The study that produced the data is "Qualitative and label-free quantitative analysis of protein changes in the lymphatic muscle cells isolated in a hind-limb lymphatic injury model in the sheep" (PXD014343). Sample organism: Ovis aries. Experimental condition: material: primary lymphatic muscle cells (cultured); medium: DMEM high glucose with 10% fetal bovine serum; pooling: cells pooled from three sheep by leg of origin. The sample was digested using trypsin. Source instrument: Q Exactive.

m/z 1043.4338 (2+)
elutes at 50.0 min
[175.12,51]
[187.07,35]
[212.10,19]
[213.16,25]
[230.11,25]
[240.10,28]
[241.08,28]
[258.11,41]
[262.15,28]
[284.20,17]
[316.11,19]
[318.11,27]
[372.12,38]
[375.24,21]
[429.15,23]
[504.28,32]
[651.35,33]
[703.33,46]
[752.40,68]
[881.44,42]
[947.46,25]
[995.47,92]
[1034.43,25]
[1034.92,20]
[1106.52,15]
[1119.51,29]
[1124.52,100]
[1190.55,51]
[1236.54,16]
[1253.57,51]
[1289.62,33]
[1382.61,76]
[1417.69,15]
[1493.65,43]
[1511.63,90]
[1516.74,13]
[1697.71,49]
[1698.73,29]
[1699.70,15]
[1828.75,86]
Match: QEMGEEEEENETFELSR
Estimated confidence: 99%
PTMs: none
Molecular formula: C84H128N22O38S
Calculated monoisotopic mass: 2084.8481 Da
Precursor mass error: +2.4 ppm
Share of listed intensity explained: 79%
Backbone bonds with an ion: 14 of 16
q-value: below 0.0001
Precursor neutral mass: 2084.853 Da
Peaks accounted for: {"y9": 1124.52, "y8": 995.47, "y12": 1511.63, "y15": 1828.75, "y11": 1382.61, "y6": 752.40, "y1": 175.12, "y10": 1253.57, "y14": 1697.71, "y12-18": 1493.65, "y7": 881.44, "b2": 258.11, "b3-17": 372.12, "internal-GE": 187.07, "y5": 651.35, "y4": 504.28, "b2-18": 240.10, "b2-17": 241.08, "y2": 262.15, "internal-EMG": 318.11, "a2": 230.11, "prec-18^2": 1034.43, "b4-17": 429.15, "y3": 375.24, "prec-17^2": 1034.92, "internal-GEE": 316.11, "y10-17": 1236.54, "y9-18": 1106.52}